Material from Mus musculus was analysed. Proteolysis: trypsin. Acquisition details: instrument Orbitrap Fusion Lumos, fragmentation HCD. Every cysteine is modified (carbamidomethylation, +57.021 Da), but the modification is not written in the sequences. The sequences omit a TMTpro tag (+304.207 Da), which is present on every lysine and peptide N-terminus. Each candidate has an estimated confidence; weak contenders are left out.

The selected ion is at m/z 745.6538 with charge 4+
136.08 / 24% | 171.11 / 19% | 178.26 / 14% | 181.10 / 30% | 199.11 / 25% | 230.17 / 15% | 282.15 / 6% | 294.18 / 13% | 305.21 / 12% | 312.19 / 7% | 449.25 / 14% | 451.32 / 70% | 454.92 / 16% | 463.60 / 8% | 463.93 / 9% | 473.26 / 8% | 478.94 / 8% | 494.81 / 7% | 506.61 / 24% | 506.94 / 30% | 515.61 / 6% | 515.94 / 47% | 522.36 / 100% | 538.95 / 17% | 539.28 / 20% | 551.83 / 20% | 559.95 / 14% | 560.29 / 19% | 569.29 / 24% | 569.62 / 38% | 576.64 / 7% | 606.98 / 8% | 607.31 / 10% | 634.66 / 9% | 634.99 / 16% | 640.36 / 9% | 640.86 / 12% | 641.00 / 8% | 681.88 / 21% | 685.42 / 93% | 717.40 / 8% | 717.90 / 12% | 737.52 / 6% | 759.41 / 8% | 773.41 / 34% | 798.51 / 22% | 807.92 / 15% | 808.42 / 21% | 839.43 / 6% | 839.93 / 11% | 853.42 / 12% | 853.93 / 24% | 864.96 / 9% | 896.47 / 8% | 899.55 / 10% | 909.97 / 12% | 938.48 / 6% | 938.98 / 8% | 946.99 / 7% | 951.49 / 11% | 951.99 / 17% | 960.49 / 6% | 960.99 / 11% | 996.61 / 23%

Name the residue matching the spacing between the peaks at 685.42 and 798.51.
Gap of 113.09 observed, consistent with residue mass 113.08 for leucine or isoleucine (L/I).

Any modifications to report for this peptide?
Yes. Modification(s): oxidation on M6.

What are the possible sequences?
KHNNCM[Oxidation]AECLTPTIYAK (prob. 90%)

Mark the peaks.
imm. Y 136.08
int LTP-H2O 294.18
cleaved tag 305.21
int LTP 312.19
y(1)+ 451.32
b(3)++ 494.81
y(2)+ 522.36
b(4)++ 551.83
y(3)+ 685.42
b(1)+ 737.52
y(4)+ 798.51
y(5)+ 899.55
y(6)+ 996.61

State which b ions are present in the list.
b1, b3 and b4.

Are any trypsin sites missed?
missed=1; after K1.